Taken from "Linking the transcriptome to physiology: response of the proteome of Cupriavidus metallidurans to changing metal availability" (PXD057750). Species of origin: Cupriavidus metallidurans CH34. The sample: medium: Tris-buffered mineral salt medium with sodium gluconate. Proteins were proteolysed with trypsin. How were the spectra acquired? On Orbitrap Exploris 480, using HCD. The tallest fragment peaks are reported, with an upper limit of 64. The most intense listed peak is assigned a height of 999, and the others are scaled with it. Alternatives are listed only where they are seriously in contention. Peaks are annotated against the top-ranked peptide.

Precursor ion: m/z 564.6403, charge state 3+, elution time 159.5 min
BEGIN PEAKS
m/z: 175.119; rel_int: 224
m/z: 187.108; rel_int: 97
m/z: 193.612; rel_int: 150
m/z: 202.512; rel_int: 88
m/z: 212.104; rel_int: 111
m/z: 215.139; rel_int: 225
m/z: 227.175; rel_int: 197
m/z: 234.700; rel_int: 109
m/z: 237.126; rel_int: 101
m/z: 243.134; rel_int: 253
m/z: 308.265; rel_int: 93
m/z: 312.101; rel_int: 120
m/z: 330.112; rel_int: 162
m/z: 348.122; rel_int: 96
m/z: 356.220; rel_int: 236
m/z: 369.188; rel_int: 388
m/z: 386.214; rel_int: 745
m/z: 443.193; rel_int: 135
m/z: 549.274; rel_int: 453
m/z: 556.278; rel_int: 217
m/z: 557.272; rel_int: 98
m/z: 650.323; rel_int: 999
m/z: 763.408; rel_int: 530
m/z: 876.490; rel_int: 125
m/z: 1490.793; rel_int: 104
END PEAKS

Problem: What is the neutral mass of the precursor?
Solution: The expression (m/z − 1.00728) × 3 evaluates to 1690.899 Da.

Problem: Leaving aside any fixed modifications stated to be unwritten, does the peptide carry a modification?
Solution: No.

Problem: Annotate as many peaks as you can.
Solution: y1 at 175.119, y3++ at 193.612, int PN at 212.104, int LT at 215.139, int LL at 227.175, int LE at 243.134, b3-H2O at 330.112, b3 at 348.122, int LLE at 356.220, y3-NH3 at 369.188, y3 at 386.214, b4-H2O at 443.193, y4 at 549.274, b5-H2O at 556.278, y5 at 650.323, y6 at 763.408, y7 at 876.490

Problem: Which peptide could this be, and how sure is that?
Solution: ESMLLELLLTYPNR - 99%

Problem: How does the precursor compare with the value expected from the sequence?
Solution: +1.6 ppm, based on a calculated m/z of 564.6394.

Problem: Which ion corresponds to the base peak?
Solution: Peak at m/z 650.323, assigned y5: the last 5 residues (TYPNR), charge 1+.